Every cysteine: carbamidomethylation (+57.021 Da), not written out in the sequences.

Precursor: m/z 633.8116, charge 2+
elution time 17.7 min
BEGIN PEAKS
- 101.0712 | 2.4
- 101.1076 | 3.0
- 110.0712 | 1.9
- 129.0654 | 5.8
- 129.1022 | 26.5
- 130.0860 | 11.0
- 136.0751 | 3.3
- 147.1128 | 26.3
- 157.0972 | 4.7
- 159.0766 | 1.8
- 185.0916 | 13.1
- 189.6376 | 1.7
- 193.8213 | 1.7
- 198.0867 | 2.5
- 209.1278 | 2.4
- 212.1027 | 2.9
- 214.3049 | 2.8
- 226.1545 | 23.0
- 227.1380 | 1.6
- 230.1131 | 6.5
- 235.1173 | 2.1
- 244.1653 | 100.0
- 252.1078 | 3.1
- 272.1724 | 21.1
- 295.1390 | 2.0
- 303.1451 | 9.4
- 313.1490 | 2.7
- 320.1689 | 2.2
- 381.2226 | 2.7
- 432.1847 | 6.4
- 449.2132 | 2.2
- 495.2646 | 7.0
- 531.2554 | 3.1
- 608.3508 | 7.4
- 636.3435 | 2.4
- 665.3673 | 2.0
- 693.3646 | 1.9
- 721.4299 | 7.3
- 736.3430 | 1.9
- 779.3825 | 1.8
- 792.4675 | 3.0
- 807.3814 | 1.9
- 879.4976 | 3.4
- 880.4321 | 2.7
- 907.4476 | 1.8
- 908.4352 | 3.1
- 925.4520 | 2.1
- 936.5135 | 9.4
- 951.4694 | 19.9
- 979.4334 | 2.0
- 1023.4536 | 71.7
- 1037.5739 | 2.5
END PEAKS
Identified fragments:
y1 +K	147.11
y2 +P	244.17
b2 +YR	320.17
b3 +E	449.21
b6 +VMG	736.34
b7 +A	807.38
b8 +T	908.44
b9 +D	1023.45
y1-H2O	129.10
y1-NH3	130.09
y2-H2O	226.15
y2-NH3	227.14
b2-NH3	303.15
b3-NH3	432.18
b4-NH3	531.26
a7	779.38
a8	880.43
int(GA-CO)	101.07
int(GA)	129.07
int(GAT-H2O)	212.10
int(GAT)	230.11
imm. K	101.11
imm. Y	136.08
Top hit: YREVMGATDPK
Assignment confidence: 0.99
Mods: none
Molecular formula: C54H87N15O18S
Calculated monoisotopic mass: 1265.6074 Da
Error: +1.0 ppm
Neutral mass: 1265.609 Da
Order taken from the database: Y1-R2, V4-G6

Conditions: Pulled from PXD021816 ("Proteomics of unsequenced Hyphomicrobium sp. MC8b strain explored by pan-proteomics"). The sample was obtained from Hyphomicrobium sp. MC8b. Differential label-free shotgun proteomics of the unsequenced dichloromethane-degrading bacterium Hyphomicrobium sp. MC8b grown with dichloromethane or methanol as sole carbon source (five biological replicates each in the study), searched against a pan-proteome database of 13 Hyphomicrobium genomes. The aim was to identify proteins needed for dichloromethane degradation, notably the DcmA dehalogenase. Sample details: strain: MC8b; material: cells; medium: mineral minimal medium; time: exponential phase; genome: PRJEB40967. The proteins underwent trypsin digestion. These spectra were measured on Q Exactive HF.